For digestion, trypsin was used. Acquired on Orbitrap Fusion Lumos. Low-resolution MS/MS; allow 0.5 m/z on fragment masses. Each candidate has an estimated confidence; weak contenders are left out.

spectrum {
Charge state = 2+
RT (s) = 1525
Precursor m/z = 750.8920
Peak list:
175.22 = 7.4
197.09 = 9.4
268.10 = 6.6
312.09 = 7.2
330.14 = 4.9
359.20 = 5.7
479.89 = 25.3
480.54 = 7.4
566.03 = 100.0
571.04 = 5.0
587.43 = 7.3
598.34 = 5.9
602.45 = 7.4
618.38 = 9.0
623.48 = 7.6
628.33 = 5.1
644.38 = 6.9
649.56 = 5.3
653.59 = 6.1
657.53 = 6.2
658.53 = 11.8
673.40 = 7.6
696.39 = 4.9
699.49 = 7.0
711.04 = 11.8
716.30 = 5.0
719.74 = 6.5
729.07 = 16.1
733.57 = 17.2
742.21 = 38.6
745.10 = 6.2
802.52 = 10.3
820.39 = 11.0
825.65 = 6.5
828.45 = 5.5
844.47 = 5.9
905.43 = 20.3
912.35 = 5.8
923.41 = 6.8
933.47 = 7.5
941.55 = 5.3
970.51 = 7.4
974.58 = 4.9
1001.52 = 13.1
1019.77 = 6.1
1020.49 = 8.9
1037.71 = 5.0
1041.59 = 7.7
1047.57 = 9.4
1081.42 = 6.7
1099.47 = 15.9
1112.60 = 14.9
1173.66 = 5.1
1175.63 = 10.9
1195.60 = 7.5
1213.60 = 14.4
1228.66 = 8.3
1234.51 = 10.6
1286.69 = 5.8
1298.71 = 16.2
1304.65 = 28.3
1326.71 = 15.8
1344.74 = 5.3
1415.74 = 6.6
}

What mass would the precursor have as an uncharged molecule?
Using (m/z − 1.00728) × 2, the mass is 1499.769 Da.

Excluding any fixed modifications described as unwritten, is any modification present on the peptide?
No, none.

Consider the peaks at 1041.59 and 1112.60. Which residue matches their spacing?
Here the gap is 71.01, a match for alanine (A) with its residue mass of 71.04.

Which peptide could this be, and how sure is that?
ALADGDREAAAATLR
Match probability: 0.99
Other contenders: n/a

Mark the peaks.
175.22: y1; 479.89: y9²⁺; 566.03: y11²⁺; 602.45: y6; 623.48: y12²⁺; 673.40: y7; 699.49: b7; 742.21: parent-H2O²⁺; 802.52: y8; 828.45: b8; 941.55: y9-NH3; 970.51: b10; 1041.59: b11; 1112.60: b12; 1195.60: b13-H2O; 1213.60: b13; 1228.66: y12-NH3; 1298.71: y13-H2O or a14; 1326.71: b14

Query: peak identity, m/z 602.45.
m/z 602.45 corresponds to y6, i.e. the last 6 residues (AAATLR), charge 1+.